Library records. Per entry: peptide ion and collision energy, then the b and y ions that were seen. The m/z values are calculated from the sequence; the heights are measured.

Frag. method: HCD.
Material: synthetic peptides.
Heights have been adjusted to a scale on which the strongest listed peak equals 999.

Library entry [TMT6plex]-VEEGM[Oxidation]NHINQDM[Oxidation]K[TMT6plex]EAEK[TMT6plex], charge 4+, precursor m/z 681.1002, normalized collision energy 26
```
329.239 <114> b1
376.276 <200> y1
458.281 <114> b2
505.318 <114> y2
521.745 <742> b7 2+
531.832 <143> y5 2+
576.355 <314> y3
578.287 <228> b8 2+
587.324 <200> b3
605.349 <342> y6 2+
606.326 <143> y11 3+
635.308 <171> b9 2+
644.345 <314> b4
662.863 <143> y7 2+
705.398 <143> y4
712.359 <29> y14 3+
726.892 <171> y8 2+
755.373 <29> y15 3+
756.851 <143> b11 2+
783.914 <999> y9 2+
791.381 <200> b5
840.456 <400> y10 2+
905.424 <371> b6
908.985 <29> y11 2+
1042.483 <57> b7
```

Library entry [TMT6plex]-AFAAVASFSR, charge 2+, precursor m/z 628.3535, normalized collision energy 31
```
175.119 <679> y1
262.151 <100> y2
301.207 <999> b1
409.219 <60> y3
448.276 <400> b2
496.251 <90> y4
519.313 <300> b3
567.289 <150> y5
590.350 <430> b4
666.357 <110> y6
689.418 <290> b5
737.394 <150> y7
760.456 <200> b6
808.431 <200> y8
847.488 <180> b7
955.500 <280> y9
994.556 <30> b8
1081.588 <60> b9
```

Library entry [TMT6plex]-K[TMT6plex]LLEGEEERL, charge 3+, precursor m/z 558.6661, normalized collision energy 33
```
132.102 <90> y1
288.203 <260> y2
294.218 <380> b1 2+
350.760 <509> b2 2+
407.302 <500> b3 2+
417.246 <799> y3
471.823 <460> b4 2+
546.288 <170> y4
564.855 <689> b6 2+
629.376 <999> b7 2+
693.898 <440> b8 2+
732.352 <210> y6
861.395 <240> y7
974.479 <160> y8
1087.563 <60> y9
```

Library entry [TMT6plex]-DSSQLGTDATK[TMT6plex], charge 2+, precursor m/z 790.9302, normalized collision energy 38
```
345.197 <599> b1
376.276 <559> y1
432.229 <280> b2
477.323 <270> y2
519.261 <280> b3
548.361 <999> y3
647.320 <819> b4
663.387 <170> y4
760.404 <460> b5
764.435 <180> y5
817.425 <150> b6
821.457 <559> y6
918.473 <90> b7
934.541 <250> y7
1033.500 <639> b8
1062.599 <60> y8
1104.537 <120> b9
1149.631 <100> y9
1205.585 <80> b10
1236.663 <140> y10
```

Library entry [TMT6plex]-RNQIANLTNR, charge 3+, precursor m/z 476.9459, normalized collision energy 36
```
175.119 <500> y1
193.639 <120> b1 2+
250.661 <220> b2 2+
289.162 <80> y2
314.690 <320> b3 2+
371.232 <140> b4 2+
386.271 <30> b1
390.210 <250> y3
406.751 <210> b5 2+
463.772 <999> b6 2+
500.314 <280> b2
503.294 <220> y4
520.314 <320> b7 2+
570.838 <180> b8 2+
617.337 <500> y5
627.859 <210> b9 2+
628.373 <240> b3
688.374 <739> y6
741.457 <30> b4
801.458 <140> y7
812.494 <50> b5
926.537 <110> b6
929.516 <70> y8
1039.621 <20> b7
1043.559 <50> y9
```

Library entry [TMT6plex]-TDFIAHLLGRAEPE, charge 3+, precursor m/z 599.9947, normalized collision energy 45
```
148.060 <30> y1
245.113 <280> y2
331.218 <60> b1
446.245 <999> b2
457.750 <60> b6 2+
514.292 <10> b7 2+
593.313 <799> b3
658.315 <90> y6
677.396 <10> b10 2+
706.397 <440> b4
771.400 <240> y7
777.434 <390> b5
884.484 <200> y8
914.493 <10> b6
1021.543 <40> y9
1092.580 <30> y10
```

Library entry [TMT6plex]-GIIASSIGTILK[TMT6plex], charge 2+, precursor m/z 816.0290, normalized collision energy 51
```
287.192 <999> b1
376.276 <200> y1
400.276 <769> b2
489.360 <110> y2
513.360 <400> b3
584.397 <260> b4
602.444 <30> y3
671.429 <160> b5
758.461 <100> b6
760.513 <20> y5
871.545 <20> b7
928.567 <40> b8
```

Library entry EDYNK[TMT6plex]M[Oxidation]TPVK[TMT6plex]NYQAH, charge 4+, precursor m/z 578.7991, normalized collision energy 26
```
156.077 <244> y1
227.114 <67> y2
245.077 <44> b2
395.891 <89> y8 3+
440.224 <111> b5 2+
495.272 <44> y6 2+
544.806 <22> y7 2+
564.266 <67> b7 2+
593.333 <999> y8 2+
597.671 <111> y11 3+
635.685 <178> y12 3+
643.856 <222> y9 2+
690.040 <133> y13 3+
717.374 <222> y10 2+
```

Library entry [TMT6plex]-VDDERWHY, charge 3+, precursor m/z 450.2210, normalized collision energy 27
```
182.081 <160> y1
319.140 <50> y2
329.239 <20> b1
331.164 <40> y4 2+
395.685 <799> y5 2+
422.722 <100> b5 2+
444.266 <130> b2
453.199 <60> y6 2+
505.219 <20> y3
515.761 <60> b6 2+
559.292 <999> b3
584.291 <490> b7 2+
688.335 <20> b4
1020.417 <20> y7
```

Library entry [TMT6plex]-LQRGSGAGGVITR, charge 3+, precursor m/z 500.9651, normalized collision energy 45
```
175.119 <979> y1
276.167 <190> y2
342.721 <70> b4 2+
343.254 <410> b1
386.237 <10> b5 2+
389.251 <280> y3
414.748 <50> b6 2+
450.267 <60> b7 2+
471.313 <280> b2
478.777 <200> b8 2+
507.288 <999> b9 2+
515.791 <30> y11 2+
545.341 <150> y5
556.822 <270> b10 2+
579.821 <60> y12 2+
602.362 <480> y6
613.364 <40> b11 2+
673.399 <290> y7
730.421 <180> y8
817.453 <100> y9
874.474 <230> y10
1013.569 <200> b9
1112.637 <40> b10
```

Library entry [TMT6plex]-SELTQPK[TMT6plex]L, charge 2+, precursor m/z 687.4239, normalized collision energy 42
```
317.202 <360> b1
446.245 <839> b2
489.360 <100> y2
559.329 <370> b3
586.413 <999> y3
621.877 <60> b7 2+
660.377 <340> b4
714.471 <60> y4
788.435 <330> b5
815.519 <100> y5
885.488 <10> b6
928.603 <40> y6
1057.646 <30> y7
```

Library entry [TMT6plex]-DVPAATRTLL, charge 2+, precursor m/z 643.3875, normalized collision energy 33
```
132.102 <10> y1
245.186 <80> y2
345.197 <999> b1
444.266 <759> b2
470.774 <450> b7 2+
502.335 <20> y4
521.298 <180> b8 2+
541.318 <30> b3
577.840 <300> b9 2+
603.382 <20> y5
612.355 <130> b4
674.420 <20> y6
683.393 <140> b5
745.457 <30> y7
784.440 <40> b6
842.509 <460> y8
941.578 <230> y9
```